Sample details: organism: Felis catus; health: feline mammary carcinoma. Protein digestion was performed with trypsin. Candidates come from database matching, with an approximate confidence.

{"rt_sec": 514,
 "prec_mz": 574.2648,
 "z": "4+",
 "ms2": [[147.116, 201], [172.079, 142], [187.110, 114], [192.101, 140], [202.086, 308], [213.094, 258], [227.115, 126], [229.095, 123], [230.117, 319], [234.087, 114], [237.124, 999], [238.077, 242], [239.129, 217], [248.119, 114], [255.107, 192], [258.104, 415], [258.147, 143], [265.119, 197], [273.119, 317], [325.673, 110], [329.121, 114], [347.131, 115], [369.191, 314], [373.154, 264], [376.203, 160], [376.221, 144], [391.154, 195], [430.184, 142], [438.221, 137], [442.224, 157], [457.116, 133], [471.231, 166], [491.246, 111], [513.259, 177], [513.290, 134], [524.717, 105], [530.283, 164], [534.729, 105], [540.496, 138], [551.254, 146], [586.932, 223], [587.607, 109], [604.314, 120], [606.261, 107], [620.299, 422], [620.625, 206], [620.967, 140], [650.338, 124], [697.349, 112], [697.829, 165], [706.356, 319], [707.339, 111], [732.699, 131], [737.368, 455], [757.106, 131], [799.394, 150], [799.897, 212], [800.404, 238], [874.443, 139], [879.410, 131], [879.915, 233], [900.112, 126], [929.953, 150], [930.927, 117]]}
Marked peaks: 147.116 is y1, 376.221 is y3, 513.290 is y4, 650.338 is y5, 325.673 is y5^2+, 737.368 is y6, 369.191 is y6^2+, 874.443 is y7, 442.224 is y11^3+, 706.356 is y12^2+, 471.231 is y12^3+, 799.394 is y14^2+, 879.410 is y15^2+, 929.953 is y16^2+, 620.299 is y16^3+, 273.119 is b3, 258.147 is y2-17, 697.349 is y12-18^2+, 697.829 is y12-17^2+, 255.107 is b3-18, 620.625 is y16^3+ 13C, 620.967 is y16^3+ 13C2, 799.897 is y14^2+ 13C, 800.404 is y14^2+ 13C2, 879.915 is y15^2+ 13C
First choice: GNTYTC[+57.0215]SVSHEALHSHHTQK
P(correct): 0.99
Molecular formula: C95H144N32O33S
Mass error: +0.3 ppm
Matched intensity: 41%
Bond coverage: 12 of 19
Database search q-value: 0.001
Measured neutral mass: 2293.030 Da